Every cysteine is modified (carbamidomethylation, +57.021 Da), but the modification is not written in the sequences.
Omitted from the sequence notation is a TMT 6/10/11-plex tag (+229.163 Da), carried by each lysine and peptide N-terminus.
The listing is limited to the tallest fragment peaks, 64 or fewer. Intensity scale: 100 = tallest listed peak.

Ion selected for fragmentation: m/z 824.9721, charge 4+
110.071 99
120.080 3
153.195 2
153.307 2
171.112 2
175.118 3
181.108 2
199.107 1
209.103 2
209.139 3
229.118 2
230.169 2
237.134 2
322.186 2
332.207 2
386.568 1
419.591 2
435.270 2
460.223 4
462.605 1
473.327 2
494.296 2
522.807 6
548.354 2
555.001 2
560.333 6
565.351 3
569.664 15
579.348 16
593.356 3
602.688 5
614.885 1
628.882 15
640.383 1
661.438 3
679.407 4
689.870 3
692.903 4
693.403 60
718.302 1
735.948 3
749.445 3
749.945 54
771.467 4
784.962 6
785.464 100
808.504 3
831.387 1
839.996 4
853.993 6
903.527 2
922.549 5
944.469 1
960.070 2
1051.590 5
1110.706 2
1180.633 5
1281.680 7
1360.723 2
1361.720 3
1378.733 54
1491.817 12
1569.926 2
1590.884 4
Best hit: DDGKIGIVELAHVLPTEENFLLLFR
Confidence: secure
Next best: -
Modifications: only the fixed ones
Formula: C147[13C]8H248N34[15N]2O42
Monoisotopic mass: 3295.8586 Da
Matched intensity: 90%
Backbone bonds with an ion: 21 of 24
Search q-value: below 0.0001
Species: Mus musculus
Order not shown by the fragments: D1-D2, G3-I5
Peak assignments:
785.464,b11 2+
110.071,Imm-H
693.403,b9 2+
1378.733,y11
749.945,b10 2+
579.348,b7 2+
628.882,b8 2+
569.664,b12 3+
1491.817,y12
1281.680,y10
853.993,b12 2+
522.807,b6 2+
1051.590,y8
602.688,b13 3+
1180.633,y9
922.549,y7
460.223,b2
1590.884,y13
175.118,y1
209.139,internal-HV-CO
689.870,y11 2+
661.438,y5
120.080,Imm-F
808.504,y6
1361.720,y11-H2O isotope
494.296,b5 2+
1569.926,b11
230.169,whole tag
322.186,y2
1360.723,y11-H2O
237.134,internal-HV
548.354,y4
181.108,internal-AH-CO
435.270,y3
903.527,b13 2+
171.112,internal-IG
960.070,b14 2+
209.103,internal-AH
229.118,internal-VE
640.383,b14 3+
199.107,internal-PT
718.302,internal-PTEENF

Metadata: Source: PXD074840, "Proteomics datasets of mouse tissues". Biological source: Mus musculus. Peptides were produced with trypsin as the protease. Which instrument and fragmentation? Orbitrap Exploris 240 and HCD.